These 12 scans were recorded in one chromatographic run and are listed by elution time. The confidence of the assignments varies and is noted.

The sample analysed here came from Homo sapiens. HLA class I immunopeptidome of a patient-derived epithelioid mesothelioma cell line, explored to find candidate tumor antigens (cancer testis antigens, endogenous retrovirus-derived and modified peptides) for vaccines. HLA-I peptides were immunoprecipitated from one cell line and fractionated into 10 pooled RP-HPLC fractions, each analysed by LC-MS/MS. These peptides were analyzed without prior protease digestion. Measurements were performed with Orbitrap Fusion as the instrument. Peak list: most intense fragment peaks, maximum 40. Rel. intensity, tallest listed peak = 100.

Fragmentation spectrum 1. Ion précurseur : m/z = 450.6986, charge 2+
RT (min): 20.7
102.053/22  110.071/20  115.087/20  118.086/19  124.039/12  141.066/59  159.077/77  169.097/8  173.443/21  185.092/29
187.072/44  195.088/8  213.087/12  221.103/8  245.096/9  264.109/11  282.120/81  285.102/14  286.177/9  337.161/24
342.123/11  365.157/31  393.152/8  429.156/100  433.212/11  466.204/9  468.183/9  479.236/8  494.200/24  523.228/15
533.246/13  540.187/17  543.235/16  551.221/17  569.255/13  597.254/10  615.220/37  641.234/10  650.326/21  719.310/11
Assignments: 110.071: immonium H | 118.086: y(1) | 159.077: a(2) | 187.072: b(2) | 264.109: internal SGH-H2O | 282.120: internal SGH | 286.177: y(3) | 342.123: internal GHM[+15.9949] | 429.156: internal SGHM[+15.9949] | 433.212: y(4) | 468.183: b(5) | 551.221: b(6)-CH4SO | 615.220: b(6) | 650.326: y(7)-CH4SO | 719.310: b(8)-CH4SO
Possible peptides:
  GESGHM[+15.9949]PAV, probability 99%
Modifications: oxidation on M6 | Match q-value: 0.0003 | Stretches of unproven order: G1-E2, S3-H5, P7-A8

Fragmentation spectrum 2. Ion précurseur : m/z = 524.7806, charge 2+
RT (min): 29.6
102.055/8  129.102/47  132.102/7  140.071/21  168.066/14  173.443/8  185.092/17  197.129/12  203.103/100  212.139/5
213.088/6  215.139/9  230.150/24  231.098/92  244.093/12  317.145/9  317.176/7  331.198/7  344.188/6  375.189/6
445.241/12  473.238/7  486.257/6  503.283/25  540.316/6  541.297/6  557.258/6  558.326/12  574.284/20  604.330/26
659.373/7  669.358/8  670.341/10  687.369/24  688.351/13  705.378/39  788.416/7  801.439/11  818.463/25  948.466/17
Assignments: 102.055: immonium E | 132.102: y(1) | 197.129: internal IT-H2O | 203.103: a(2) | 212.139: internal TK-H2O | 213.088: b(2)-H2O | 215.139: internal IT | 230.150: internal TK | 231.098: b(2) | 244.093: internal NE | 331.198: internal TTK | 375.189: y(3) | 445.241: internal TTKN | 473.238: internal TKNE | 486.257: y(4)-NH3 | 503.283: y(4) | 604.330: y(5) | 687.369: y(6)-H2O | 688.351: y(6)-NH3 | 705.378: y(6) | 788.416: b(7) | 801.439: y(7)-NH3 | 818.463: y(7)
Possible peptides:
  TEITTKNEI, probability 99%
Modifications: none | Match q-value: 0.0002 | Stretches of unproven order: T1-E2

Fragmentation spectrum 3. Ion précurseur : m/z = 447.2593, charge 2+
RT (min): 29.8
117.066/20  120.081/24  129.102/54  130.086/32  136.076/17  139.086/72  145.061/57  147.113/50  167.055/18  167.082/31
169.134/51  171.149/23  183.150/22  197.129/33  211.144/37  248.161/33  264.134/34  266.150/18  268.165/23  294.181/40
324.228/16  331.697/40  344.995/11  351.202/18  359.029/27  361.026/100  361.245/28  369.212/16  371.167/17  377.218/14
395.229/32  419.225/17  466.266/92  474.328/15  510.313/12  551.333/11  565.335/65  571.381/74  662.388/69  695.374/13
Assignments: 129.102: y(1)-H2O | 130.086: y(1)-NH3 | 136.076: immonium Y | 147.113: y(1) | 171.149: a(2) | 419.225: y(5) | 695.374: y(7)
Possible peptides:
  VVYIGSAGK, probability 85%
  VVTDKFGK, probability 5%
Modifications: none | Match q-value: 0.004 | Stretches of unproven order: Y3-I4, G5-G8
Apparently also in the isolation window: SGSPVATFK/2 at m/z 447.24, with 145.061: b(2) | 294.181: y(2) | 395.229: y(3) | 466.266: y(4) | 565.335: y(5) | 662.388: y(6)

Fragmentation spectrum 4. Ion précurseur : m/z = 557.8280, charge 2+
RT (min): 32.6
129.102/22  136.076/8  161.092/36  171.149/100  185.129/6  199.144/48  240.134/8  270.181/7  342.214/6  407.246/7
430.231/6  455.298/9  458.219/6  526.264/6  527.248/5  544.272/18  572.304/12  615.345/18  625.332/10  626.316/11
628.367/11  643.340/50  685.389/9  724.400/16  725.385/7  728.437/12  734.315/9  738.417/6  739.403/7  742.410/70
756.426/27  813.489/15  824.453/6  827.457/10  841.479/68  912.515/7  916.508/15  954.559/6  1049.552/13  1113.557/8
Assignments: 161.092: y(2) | 171.149: a(2) | 185.129: internal IA | 199.144: b(2) | 270.181: b(3) | 342.214: internal KNV | 430.231: internal ATEK | 455.298: internal KNVI | 628.367: b(6) | 724.400: b(7)-H2O | 725.385: b(7)-NH3 | 742.410: b(7) | 813.489: a(8) | 824.453: b(8)-NH3 | 827.457: y(8)-H2O | 841.479: b(8) | 916.508: y(9) | 954.559: b(9)
Possible peptides:
  VVATEKNVIAA, probability 99%
Modifications: none | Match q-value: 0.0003 | Stretches of unproven order: T4-K6

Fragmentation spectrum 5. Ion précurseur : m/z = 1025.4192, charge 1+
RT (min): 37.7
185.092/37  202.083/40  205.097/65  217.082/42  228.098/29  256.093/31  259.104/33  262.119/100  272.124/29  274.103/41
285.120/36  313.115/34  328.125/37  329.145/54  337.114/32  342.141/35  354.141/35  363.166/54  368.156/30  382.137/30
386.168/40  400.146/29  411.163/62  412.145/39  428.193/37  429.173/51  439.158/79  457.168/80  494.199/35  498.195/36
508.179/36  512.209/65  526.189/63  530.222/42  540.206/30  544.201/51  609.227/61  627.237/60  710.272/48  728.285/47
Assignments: 202.083: internal GSG | 205.097: y(1) | 217.082: b(2) | 259.104: internal GSGG | 262.119: y(2) | 274.103: b(3) | 363.166: y(3) | 400.146: b(5)-H2O | 457.168: b(6)-H2O | 544.201: b(7)-H2O
Possible peptides:
  SEGSGGSTTGW, probability 99%
Modifications: none | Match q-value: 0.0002 | Stretches of unproven order: S1-E2, S4-T8

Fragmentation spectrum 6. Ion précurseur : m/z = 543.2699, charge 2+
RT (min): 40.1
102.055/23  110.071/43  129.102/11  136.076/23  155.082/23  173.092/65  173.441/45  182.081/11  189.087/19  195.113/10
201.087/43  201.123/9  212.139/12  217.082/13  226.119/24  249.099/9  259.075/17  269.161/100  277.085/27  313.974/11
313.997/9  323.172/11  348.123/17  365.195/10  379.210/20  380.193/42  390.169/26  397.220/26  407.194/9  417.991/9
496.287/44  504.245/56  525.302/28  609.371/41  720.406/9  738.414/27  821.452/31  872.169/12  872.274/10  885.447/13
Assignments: 102.055: immonium E | 110.071: immonium H | 173.092: a(2) | 201.087: b(2) | 259.075: internal EM[+15.9949]-H2O | 269.161: y(2) | 277.085: internal EM[+15.9949] | 348.123: b(3) | 365.195: internal VQH | 379.210: y(3)-H2O | 380.193: y(3)-NH3 | 390.169: internal M[+15.9949]EL | 397.220: y(3) | 496.287: y(4) | 609.371: y(5) | 720.406: y(6)-H2O | 738.414: y(6) | 821.452: y(7)-CH4SO | 885.447: y(7)
Possible peptides:
  AEM[+15.9949]ELVQHI, probability 99%
Modifications: oxidation on M3 | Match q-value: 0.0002 | Stretches of unproven order: A1-E2, H8-I9

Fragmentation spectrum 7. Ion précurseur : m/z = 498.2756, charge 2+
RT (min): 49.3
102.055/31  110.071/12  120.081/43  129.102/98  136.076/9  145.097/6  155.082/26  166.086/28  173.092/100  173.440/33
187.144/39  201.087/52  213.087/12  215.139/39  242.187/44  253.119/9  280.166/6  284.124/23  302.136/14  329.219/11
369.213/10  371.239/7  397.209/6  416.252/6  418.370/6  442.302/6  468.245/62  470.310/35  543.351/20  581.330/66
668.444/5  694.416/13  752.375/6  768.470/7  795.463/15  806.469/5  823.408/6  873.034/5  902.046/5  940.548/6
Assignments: 102.055: immonium E | 120.081: immonium F | 166.086: y(1) | 173.092: a(2) | 187.144: internal TL-CO | 201.087: b(2) | 215.139: internal TL | 242.187: internal LK | 253.119: y(2) | 284.124: b(3)-H2O | 302.136: b(3) | 329.219: internal LKS | 397.209: b(4)-H2O | 416.252: internal LKSS | 442.302: internal LLKS | 468.245: y(4) | 581.330: y(5) | 694.416: y(6) | 795.463: y(7)
Possible peptides:
  AETLLKSSF, probability 99%
Modifications: none | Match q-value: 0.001 | Stretches of unproven order: A1-E2, K6-S7

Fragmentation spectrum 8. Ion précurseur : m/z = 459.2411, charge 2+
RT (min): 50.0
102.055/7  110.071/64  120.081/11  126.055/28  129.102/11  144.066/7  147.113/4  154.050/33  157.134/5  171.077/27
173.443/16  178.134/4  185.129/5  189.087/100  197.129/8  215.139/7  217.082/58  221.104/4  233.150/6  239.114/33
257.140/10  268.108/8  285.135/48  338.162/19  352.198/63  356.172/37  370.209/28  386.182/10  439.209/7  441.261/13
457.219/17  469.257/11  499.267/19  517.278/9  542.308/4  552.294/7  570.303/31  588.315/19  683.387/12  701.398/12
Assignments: 102.055: immonium E | 110.071: immonium H | 120.081: immonium F | 157.134: internal IA-CO | 185.129: internal IA | 189.087: a(2) | 215.139: y(2)-H2O | 217.082: b(2) | 221.104: internal HT-H2O | 233.150: y(2) | 239.114: internal HT | 257.140: internal FH-CO | 285.135: internal FH | 352.198: y(3)-H2O | 356.172: internal AFH | 370.209: y(3) | 386.182: internal FHT | 457.219: internal AFHT | 469.257: internal IAFH | 499.267: y(4)-H2O | 517.278: y(4) | 570.303: y(5)-H2O | 588.315: y(5) | 683.387: y(6)-H2O | 701.398: y(6)
Possible peptides:
  SEIAFHTI, probability 80%
  SELAFHTL, probability 15%

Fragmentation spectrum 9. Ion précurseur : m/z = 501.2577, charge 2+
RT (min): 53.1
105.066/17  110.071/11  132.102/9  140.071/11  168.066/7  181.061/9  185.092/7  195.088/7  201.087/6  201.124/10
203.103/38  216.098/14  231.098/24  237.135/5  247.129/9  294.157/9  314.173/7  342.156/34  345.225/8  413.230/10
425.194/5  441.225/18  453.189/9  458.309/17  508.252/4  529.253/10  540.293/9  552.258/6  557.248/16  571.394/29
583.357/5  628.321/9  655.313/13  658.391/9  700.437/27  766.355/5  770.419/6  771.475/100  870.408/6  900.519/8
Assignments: 110.071: immonium H | 132.102: y(1) | 216.098: b(2) | 247.129: y(2) | 529.253: a(5) | 557.248: b(5) | 870.408: b(8)
Possible peptides:
  SQFGHVVDI, probability 90%
Modifications: none | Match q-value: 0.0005 | Stretches of unproven order: S1-Q2, F3-H5
Apparently also in the isolation window: TEAELIRGI/2 at m/z 501.29, with 231.098: b(2) | 345.225: y(3) | 458.309: y(4) | 571.394: y(5) | 700.437: y(6) | 771.475: y(7) | 900.519: y(8)

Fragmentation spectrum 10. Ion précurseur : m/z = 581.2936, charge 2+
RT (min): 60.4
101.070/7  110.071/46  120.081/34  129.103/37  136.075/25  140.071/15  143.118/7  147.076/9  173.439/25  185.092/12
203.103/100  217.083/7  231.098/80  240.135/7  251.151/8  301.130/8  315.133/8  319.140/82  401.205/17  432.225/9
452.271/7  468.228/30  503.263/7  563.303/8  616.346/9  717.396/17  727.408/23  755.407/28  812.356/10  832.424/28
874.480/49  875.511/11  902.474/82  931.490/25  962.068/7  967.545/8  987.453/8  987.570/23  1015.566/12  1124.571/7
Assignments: 110.071: immonium H | 136.075: immonium Y | 203.103: a(2) | 217.083: internal DT | 231.098: b(2) | 251.151: internal LH | 301.130: y(2)-H2O | 319.140: y(2) | 401.205: internal DTLA | 432.225: y(3) | 503.263: y(4) | 616.346: y(5) | 717.396: y(6) | 832.424: y(7) | 931.490: y(8)
Possible peptides:
  TEVDTLALHY, probability 99%
Modifications: none | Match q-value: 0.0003 | Stretches of unproven order: T1-E2, H9-Y10

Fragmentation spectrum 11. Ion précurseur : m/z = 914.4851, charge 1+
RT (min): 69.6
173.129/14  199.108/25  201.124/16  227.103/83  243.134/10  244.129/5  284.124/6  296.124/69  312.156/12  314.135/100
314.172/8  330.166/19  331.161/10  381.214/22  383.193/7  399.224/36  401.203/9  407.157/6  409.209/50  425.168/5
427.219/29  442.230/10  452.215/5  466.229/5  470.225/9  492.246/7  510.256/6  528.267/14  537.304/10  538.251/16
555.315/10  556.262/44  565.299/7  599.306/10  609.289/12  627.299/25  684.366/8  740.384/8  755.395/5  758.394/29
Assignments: 314.172: y(3)-H2O | 383.193: b(4) | 442.230: a(5) | 452.215: b(5)-H2O | 470.225: b(5) | 565.299: b(6)-H2O | 740.384: y(7)-H2O | 758.394: y(7)
Possible peptides:
  GVPESIEAL, probability 90%
Modifications: none | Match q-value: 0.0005 | Stretches of unproven order: G1-V2, P3-E4, I6-L9

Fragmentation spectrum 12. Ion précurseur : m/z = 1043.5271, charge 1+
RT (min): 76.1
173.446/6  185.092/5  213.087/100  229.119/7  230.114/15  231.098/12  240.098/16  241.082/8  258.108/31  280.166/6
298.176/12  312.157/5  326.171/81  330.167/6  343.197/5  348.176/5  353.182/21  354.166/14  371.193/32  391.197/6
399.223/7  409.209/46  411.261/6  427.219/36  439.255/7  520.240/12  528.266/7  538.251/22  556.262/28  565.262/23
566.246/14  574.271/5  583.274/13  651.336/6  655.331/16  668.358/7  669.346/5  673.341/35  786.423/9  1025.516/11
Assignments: 229.119: y(2)-H2O | 230.114: a(2) | 258.108: b(2) | 326.171: internal LPD | 330.167: y(3)-H2O | 343.197: a(3) | 348.176: y(3) | 371.193: b(3) | 427.219: internal PDLT | 439.255: internal LPDL | 556.262: internal PDLTE | 565.262: b(5)-H2O | 566.246: b(5)-NH3 | 583.274: b(5) | 655.331: y(6)-H2O | 673.341: y(6) | 786.423: y(7) | 1025.516: prec-H2O
Possible peptides:
  QELPDLTEV, probability 99%
Modifications: none | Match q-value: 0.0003 | Stretches of unproven order: Q1-E2, P4-D5, T7-V9